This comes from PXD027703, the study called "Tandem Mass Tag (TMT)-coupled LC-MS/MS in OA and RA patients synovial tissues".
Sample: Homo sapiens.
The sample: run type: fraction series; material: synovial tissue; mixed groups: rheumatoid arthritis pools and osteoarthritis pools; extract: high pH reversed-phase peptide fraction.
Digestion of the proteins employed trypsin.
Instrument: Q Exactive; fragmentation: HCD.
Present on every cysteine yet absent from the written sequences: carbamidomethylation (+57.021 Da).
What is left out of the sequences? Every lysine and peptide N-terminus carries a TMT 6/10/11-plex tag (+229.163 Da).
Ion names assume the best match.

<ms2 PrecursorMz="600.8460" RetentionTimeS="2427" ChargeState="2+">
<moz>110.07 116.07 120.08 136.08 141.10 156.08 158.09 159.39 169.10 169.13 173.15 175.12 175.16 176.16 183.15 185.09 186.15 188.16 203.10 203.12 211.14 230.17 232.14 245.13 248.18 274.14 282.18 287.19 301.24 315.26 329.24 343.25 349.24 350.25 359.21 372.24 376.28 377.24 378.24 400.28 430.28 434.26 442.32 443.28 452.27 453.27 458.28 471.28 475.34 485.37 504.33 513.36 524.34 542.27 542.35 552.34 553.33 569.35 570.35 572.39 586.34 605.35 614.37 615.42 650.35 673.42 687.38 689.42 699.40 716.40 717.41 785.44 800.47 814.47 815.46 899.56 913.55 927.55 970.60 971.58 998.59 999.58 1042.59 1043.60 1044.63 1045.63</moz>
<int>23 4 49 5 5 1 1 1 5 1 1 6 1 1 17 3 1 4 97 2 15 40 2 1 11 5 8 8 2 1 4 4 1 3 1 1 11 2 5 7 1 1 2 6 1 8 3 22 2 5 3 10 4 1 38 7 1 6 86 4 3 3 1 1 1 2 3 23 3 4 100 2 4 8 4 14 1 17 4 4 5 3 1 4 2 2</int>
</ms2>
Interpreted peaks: y(2) = 203.10, y(3) = 274.14, b(1) = 287.19, b(3) = 471.28, b(4) = 570.35, b(5) = 717.41, b(6) = 814.47, b(7) = 927.55, b(8) = 998.59, y(2)-H2O = 185.09, b(3)-H2O = 453.27, b(4)-H2O = 552.34, b(5)-H2O = 699.40, a(3) = 443.28, a(4) = 542.35, a(5) = 689.42, a(7) = 899.56, int(AP-CO) = 141.10, int(AP) = 169.10, int(PL-CO) = 183.15, int(PL) = 211.14, int(FP) = 245.13, int(PLA) = 282.18, F immonium = 120.08, whole tag = 230.17
ID: GPSVFPLAPS - 0.99
Modifications: only the fixed ones; Formula: C54[13C]4H90N11[15N]O15; Monoisotopic mass: 1199.6753 Da; Error: +1.8 ppm; Matched intensity: 75%; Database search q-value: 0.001; Measured neutral mass: 1199.677 Da; Specificity: one end was not made by the enzyme; Residues the ladder does not order: P2-S3, P9-S10